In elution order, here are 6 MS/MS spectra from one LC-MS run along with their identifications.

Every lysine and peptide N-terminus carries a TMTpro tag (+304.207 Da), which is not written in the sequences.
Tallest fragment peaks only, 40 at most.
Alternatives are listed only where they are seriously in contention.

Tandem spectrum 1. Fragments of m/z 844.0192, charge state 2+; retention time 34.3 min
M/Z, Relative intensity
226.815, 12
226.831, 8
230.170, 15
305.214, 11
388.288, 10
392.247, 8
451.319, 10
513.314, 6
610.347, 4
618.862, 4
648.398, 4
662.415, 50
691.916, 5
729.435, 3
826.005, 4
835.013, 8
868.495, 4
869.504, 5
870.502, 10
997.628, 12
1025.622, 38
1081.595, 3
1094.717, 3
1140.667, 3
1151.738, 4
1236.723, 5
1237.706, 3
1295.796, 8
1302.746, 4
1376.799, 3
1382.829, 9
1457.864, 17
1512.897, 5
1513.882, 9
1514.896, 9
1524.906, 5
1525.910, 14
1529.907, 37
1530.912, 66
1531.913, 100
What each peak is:
451.319 → y1
662.415 → y3
1094.717 → y4
1151.738 → y5
1295.796 → y7
648.398 → y7(2+)
392.247 → b1
1025.622 → b5
513.314 → b5(2+)
1236.723 → b7
618.862 → b7(2+)
610.347 → b7-NH3(2+)
997.628 → a5
835.013 → precursor-H2O(2+)
305.214 → whole tag
Leading candidate: SGSGKPNK - near certain, 99%
Modified residues: only the fixed ones; Precursor error: -0.4 ppm; Bonds covered: 5 of 7; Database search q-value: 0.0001

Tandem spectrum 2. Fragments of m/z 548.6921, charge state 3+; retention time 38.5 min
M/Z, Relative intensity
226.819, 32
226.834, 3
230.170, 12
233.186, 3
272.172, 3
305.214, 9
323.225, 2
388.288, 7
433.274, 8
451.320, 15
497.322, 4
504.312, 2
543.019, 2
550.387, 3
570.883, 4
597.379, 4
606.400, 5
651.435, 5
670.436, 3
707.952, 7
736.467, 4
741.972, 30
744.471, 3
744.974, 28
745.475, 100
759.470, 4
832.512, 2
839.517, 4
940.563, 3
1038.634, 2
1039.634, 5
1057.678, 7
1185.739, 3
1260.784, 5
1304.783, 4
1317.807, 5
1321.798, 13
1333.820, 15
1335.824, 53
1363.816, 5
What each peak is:
451.320 → y1
550.387 → y2
651.435 → y3
570.883 → y5(2+)
606.400 → y6(2+)
433.274 → b1
504.312 → b2
497.322 → b4(2+)
597.379 → b6(2+)
543.019 → precursor-NH3(3+)
305.214 → whole tag
Leading candidate: QAGKTVK - very likely, 90%
Modified residues: only the fixed ones; Precursor error: -0.4 ppm; Bonds covered: 5 of 6; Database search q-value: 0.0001

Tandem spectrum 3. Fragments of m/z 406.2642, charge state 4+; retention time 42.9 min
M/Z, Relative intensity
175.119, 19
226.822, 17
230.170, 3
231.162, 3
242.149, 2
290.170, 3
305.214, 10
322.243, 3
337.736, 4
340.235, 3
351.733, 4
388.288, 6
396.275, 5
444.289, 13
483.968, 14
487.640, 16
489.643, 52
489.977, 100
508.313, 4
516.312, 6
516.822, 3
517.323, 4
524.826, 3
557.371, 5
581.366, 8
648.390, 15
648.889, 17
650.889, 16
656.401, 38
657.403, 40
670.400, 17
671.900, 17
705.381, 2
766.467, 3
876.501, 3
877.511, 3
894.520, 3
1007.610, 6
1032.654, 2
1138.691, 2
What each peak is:
175.119 → y1
226.822 → y3(3+)
396.275 → y4(2+)
524.826 → y6(2+)
581.366 → y7(2+)
231.162 → b1(2+)
351.733 → b3(2+)
508.313 → b6(2+)
516.312 → y6-NH3(2+)
557.371 → b2-NH3
305.214 → whole tag
Leading candidate: RLQELAKR - near certain, 99%
Modified residues: only the fixed ones; Precursor error: -0.5 ppm; Bonds covered: 7 of 7; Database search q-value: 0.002

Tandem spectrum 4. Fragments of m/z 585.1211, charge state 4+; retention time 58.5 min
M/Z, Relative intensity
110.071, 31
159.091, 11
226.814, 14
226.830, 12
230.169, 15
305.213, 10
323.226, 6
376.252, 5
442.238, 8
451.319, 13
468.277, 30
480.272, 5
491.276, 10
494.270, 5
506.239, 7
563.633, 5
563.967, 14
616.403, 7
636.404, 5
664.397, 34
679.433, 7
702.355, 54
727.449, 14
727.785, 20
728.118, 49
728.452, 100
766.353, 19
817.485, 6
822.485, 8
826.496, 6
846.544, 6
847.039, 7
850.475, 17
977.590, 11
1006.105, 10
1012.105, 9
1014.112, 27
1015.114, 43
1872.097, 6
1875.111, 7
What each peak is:
451.319 → y1
679.433 → y3
826.496 → y4
616.403 → y8(3+)
376.252 → b1
491.276 → b2
305.213 → whole tag
Leading candidate: ADGKVKFEVK - very likely, 90%
Modified residues: only the fixed ones; Precursor error: -0.9 ppm; Bonds covered: 5 of 9; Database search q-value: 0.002

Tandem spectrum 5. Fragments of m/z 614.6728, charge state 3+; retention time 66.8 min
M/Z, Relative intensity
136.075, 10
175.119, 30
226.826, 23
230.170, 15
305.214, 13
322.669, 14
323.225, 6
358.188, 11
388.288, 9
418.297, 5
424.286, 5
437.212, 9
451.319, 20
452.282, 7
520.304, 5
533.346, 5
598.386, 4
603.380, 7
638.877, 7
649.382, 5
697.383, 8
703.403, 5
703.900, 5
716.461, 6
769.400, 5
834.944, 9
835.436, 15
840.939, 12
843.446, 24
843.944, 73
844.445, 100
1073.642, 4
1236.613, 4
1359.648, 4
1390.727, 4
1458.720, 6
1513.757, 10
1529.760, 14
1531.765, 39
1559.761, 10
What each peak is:
175.119 → y1
437.212 → y3
1390.727 → y9
452.282 → b1
697.383 → b4
844.445 → b5
638.877 → b6(2+)
703.403 → b7(2+)
424.286 → a1
305.214 → whole tag
703.900 → b7(2+) 13C
Leading candidate: FSTGFKEFDR - near certain, 99%
Modified residues: only the fixed ones; Precursor error: -0.2 ppm; Bonds covered: 6 of 9; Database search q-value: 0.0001

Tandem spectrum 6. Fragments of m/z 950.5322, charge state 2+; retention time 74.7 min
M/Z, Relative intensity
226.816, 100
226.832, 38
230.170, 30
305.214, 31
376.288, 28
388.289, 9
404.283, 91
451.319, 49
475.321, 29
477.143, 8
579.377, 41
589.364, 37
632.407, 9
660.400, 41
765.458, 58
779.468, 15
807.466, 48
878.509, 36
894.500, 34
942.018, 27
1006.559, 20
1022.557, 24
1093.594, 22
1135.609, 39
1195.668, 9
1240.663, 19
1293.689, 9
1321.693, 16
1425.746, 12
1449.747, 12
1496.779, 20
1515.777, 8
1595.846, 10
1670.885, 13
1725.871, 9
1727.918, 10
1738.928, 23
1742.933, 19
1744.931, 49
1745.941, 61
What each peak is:
451.319 → y1
579.377 → y2
765.458 → y3
894.500 → y4
1022.557 → y5
1093.594 → y6
1240.663 → y7
1425.746 → y9
1496.779 → y10
404.283 → b1
475.321 → b2
589.364 → b3
660.400 → b4
807.466 → b5
878.509 → b6
1006.559 → b7
1135.609 → b8
1321.693 → b9
1449.747 → b10
1293.689 → y8-H2O
376.288 → a1
632.407 → a4
779.468 → a5
942.018 → precursor-NH3(2+)
305.214 → whole tag
Leading candidate: VANAFAQEWQK - near certain, 99%
Modified residues: only the fixed ones; Precursor error: -0.1 ppm; Bonds covered: 10 of 10; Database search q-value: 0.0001

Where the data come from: Digestion was done with trypsin. Instrument for these spectra: Orbitrap Fusion Lumos.